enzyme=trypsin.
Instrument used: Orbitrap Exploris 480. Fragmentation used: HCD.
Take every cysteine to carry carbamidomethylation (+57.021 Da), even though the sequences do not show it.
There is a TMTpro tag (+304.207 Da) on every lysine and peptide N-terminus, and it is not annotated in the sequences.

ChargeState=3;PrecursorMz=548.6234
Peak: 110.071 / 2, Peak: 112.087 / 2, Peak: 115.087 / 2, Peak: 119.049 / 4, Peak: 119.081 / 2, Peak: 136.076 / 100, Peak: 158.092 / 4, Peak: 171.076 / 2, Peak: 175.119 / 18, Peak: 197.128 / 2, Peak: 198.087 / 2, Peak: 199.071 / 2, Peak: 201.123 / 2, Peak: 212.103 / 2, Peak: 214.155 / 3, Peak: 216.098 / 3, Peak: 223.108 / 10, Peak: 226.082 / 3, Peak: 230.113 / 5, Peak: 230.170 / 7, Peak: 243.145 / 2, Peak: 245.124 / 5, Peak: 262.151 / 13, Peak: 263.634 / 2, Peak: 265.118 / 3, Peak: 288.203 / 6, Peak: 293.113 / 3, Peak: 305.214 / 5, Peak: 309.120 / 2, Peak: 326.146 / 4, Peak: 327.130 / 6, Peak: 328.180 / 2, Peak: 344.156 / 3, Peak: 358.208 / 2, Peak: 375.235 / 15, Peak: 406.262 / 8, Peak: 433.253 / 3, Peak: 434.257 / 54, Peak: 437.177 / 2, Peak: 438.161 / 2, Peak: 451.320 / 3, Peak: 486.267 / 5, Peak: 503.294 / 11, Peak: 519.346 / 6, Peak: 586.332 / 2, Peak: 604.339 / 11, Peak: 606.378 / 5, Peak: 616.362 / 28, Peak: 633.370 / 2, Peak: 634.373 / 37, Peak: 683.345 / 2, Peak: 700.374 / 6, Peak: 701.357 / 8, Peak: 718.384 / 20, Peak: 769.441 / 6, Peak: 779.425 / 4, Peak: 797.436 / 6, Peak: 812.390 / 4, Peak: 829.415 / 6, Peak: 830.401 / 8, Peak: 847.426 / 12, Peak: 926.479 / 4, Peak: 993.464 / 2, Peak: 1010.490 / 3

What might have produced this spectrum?
#1 EISYENTQISR: 99%

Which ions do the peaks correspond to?
175.12 [y1] | 262.15 [y2] | 375.24 [y3] | 503.29 [y4] | 604.34 [y5] | 718.38 [y6] | 847.43 [y7] | 1010.49 [y8] | 434.26 [b1] | 634.37 [b3] | 797.44 [b4] | 926.48 [b5] | 158.09 [y1-NH3] | 245.12 [y2-NH3] | 358.21 [y3-NH3] | 486.27 [y4-NH3] | 243.15 [y4-H2O 2+] | 586.33 [y5-H2O] | 700.37 [y6-H2O] | 701.36 [y6-NH3] | 829.42 [y7-H2O] | 830.40 [y7-NH3] | 993.46 [y8-NH3] | 616.36 [b3-H2O] | 779.43 [b4-H2O] | 406.26 [a1] | 519.35 [a2] | 606.38 [a3] | 769.44 [a4] | 198.09 [NT-H2O internal] | 201.12 [IS internal] | 212.10 [TQ-H2O internal] | 216.10 [NT internal] | 230.11 [TQ internal] | 265.12 [YE-CO internal] | 293.11 [YE internal] | 326.15 [NTQ-H2O internal] | 344.16 [NTQ internal] | 112.09 [immonium R-NH3] | 136.08 [immonium Y] | 305.21 [cleaved tag]

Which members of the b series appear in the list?
b1, b3, b4 and b5.